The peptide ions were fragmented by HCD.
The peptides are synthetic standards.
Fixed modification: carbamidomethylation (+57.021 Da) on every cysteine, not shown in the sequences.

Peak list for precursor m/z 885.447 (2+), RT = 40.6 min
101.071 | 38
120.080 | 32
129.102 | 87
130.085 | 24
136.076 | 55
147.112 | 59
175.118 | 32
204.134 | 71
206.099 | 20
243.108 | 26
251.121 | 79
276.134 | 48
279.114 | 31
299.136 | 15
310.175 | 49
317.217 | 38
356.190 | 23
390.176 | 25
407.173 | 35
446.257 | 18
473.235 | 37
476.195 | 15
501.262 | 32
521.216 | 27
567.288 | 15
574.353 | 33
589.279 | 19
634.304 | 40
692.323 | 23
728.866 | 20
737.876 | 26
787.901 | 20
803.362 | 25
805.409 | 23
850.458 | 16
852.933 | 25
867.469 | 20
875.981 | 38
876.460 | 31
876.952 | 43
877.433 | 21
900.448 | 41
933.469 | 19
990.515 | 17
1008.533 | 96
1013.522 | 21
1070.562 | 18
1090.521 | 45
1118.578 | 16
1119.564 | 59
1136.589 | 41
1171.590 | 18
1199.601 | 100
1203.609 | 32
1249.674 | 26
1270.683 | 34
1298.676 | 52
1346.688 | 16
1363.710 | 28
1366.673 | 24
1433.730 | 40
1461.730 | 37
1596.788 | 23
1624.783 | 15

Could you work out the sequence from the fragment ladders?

Precursor m/z 885.447, charge 2+, neutral mass 1768.879 Da.

y-ion ladder, read starting at the C-terminus, from H2O plus a proton (19.018):
y1 147.112: +128.094 = K
y2 204.134: +57.022 = G
y3 317.217: +113.083 = L/I
y4 446.257: +129.040 = E
y5 574.353: +128.096 = K
y7 850.458: +276.105 = a mass that would fit E + F
y9 1008.533: +158.075 = a mass that would fit A + S, or G + T
y10 1136.589: +128.056 = Q
y11 1249.674: +113.085 = L/I
y12 1363.710: +114.036 = N
Subtracting the last y ion from MH+: 406.18 = a stretch of undetermined residues

Reading the b ions from the N-terminus, with a proton (1.007) as the start:
b2 279.114: +278.107 = a mass that would fit D + Y, or F + M
b3 407.173: +128.059 = Q
b4 521.216: +114.043 = N
b5 634.304: +113.088 = L/I

From these steps alone: <278.107>QNLQ<158.075><276.105>KELGK. L is written for L/I.

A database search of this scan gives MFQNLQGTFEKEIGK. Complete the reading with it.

MF accounts for the 278.107 gap (calc. 278.109).
GT accounts for the 158.075 gap (calc. 158.069).
FE accounts for the 276.105 gap (calc. 276.111).
The peptide's calculated mass is 1768.882 Da.

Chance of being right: 0.99
Peaks accounted for: 101.071: imm. Q; 120.080: imm. F; 129.102: y1-H2O; 130.085: y1-NH3; 147.112: y1; 204.134: y2; 243.108: int(QN); 251.121: a2; 276.134: int(FQ); 279.114: b2; 317.217: y3; 356.190: int(QNL); 390.176: int(FQN); 407.173: b3; 446.257: y4; 521.216: b4; 574.353: y5; 634.304: b5; 737.876: y13-NH3(2+); 850.458: y7; 990.515: y9-H2O; 1008.533: y9; 1118.578: y10-H2O; 1119.564: y10-NH3; 1136.589: y10; 1249.674: y11; 1346.688: y12-NH3; 1363.710: y12